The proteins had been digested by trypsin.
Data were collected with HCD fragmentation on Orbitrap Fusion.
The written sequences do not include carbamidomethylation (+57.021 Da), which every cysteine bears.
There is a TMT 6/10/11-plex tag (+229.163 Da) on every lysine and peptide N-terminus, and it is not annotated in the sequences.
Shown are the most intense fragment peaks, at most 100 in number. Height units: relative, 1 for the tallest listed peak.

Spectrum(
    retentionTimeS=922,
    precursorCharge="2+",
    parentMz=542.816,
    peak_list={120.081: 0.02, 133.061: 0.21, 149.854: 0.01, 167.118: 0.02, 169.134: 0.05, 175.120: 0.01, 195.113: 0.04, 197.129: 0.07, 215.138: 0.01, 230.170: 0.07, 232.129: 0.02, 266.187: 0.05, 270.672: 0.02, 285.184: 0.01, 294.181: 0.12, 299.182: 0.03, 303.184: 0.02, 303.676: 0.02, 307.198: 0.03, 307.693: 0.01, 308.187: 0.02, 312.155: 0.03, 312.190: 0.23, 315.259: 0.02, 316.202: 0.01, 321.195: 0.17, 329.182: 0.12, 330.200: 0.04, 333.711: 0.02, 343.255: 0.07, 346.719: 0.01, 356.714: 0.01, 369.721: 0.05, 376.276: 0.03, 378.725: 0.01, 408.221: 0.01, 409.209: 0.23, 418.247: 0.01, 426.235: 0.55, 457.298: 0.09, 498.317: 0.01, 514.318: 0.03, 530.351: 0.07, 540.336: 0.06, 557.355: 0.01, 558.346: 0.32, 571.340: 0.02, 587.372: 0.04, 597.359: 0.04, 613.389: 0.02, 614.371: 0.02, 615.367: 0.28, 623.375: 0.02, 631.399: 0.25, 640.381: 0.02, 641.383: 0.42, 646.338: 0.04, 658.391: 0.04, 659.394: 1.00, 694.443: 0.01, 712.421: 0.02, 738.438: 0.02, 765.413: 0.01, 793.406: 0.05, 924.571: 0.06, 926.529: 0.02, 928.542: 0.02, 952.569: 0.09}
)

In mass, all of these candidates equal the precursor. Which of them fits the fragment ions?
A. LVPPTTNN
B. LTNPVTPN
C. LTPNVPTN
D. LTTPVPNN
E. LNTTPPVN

Answer: E
Matched b and y ions stand at 3 for A, 4 for B, 3 for C, 3 for D and 9 for E.

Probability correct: 99%
Assigned peaks: 133.061 = y1 +N, 232.129 = y2 +V, 329.182 = y3 +P, 426.235 = y4 +P, 343.255 = b1 +L, 457.298 = b2 +N, 558.346 = b3 +T, 659.394 = b4 +T, 952.569 = b7 +PPV, 312.155 = y3-NH3, 409.209 = y4-NH3, 540.336 = b3-H2O, 641.383 = b4-H2O, 738.438 = b5-H2O, 315.259 = a1, 530.351 = a3, 631.399 = a4, 924.571 = a7, 167.118 = int. PP-CO, 169.134 = int. PV-CO, 195.113 = int. PP, 197.129 = int. PV, 294.181 = int. PPV, 230.170 = intact tag